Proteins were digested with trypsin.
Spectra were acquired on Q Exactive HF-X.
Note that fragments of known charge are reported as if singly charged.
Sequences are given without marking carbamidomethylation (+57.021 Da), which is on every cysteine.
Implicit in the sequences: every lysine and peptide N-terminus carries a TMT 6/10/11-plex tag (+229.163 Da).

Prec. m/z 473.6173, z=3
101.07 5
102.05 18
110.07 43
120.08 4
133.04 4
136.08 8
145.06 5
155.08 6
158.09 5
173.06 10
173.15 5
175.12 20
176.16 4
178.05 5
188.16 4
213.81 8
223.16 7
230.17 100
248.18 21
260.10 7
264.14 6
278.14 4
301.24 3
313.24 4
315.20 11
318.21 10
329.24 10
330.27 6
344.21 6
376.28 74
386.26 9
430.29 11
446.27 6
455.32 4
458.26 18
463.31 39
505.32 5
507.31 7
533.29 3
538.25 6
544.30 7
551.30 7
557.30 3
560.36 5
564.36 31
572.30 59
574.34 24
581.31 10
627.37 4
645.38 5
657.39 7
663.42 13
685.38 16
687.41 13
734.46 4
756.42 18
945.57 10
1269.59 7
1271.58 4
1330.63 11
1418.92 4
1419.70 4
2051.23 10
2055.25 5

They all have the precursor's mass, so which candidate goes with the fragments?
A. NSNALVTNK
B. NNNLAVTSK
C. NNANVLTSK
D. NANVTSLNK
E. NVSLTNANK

(B)

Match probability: 0.99
Annotated peaks: y2-H2O++ = 223.16, tag ion = 230.17, b1 = 344.21, y1 = 376.28, b2 = 458.26, y2 = 463.31, a3 = 544.30, y3 = 564.36, b3 = 572.30, a4 = 657.39, y4 = 663.42, b4 = 685.38, y5 = 734.46, b5 = 756.42